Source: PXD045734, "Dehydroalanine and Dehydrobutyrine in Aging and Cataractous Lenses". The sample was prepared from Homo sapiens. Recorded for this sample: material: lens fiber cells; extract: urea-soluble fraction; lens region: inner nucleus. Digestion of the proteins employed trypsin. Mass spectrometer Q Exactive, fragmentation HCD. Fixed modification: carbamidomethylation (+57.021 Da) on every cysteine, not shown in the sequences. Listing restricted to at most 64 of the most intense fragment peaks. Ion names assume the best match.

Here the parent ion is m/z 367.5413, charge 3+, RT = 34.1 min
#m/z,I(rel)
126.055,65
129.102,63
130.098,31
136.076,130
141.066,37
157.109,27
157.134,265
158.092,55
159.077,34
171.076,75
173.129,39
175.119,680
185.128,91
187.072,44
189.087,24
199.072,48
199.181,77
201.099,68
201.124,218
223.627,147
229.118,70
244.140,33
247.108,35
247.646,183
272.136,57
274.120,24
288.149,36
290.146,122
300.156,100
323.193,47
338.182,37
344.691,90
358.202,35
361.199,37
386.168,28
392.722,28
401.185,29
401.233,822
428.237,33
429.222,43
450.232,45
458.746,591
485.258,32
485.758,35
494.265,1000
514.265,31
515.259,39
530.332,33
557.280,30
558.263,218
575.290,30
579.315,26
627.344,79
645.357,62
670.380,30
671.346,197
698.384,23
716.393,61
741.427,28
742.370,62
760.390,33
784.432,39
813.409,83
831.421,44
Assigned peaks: 175.119 y1, 290.146 y2, 223.627 y3^2+, 575.290 y4, 288.149 y4^2+, 344.691 y5^2+, 401.233 y6^2+, 458.746 y7^2+, 494.265 y8^2+, 185.128 b2, 300.156 b3, 157.109 y1-H2O, 158.092 y1-NH3, 272.136 y2-H2O, 428.237 y3-H2O, 429.222 y3-NH3, 557.280 y4-H2O, 558.263 y4-NH3, 671.346 y5-NH3, 784.432 y6-NH3, 392.722 y6-NH3^2+, 450.232 y7-NH3^2+, 485.258 y8-H2O^2+, 157.134 a2, 159.077 int. AD-CO, 187.072 int. AD, 201.124 int. DL-CO, 229.118 int. DL, 514.265 int. IERD, 485.758 y8-H2O^2+ isotope
Putative peptide: LADLIERDR (99%)
Chemical formula: C46H81N15O16
Intensity explained: 75%
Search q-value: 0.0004
Precursor neutral mass: 1099.602 Da
Stretches of unproven order: none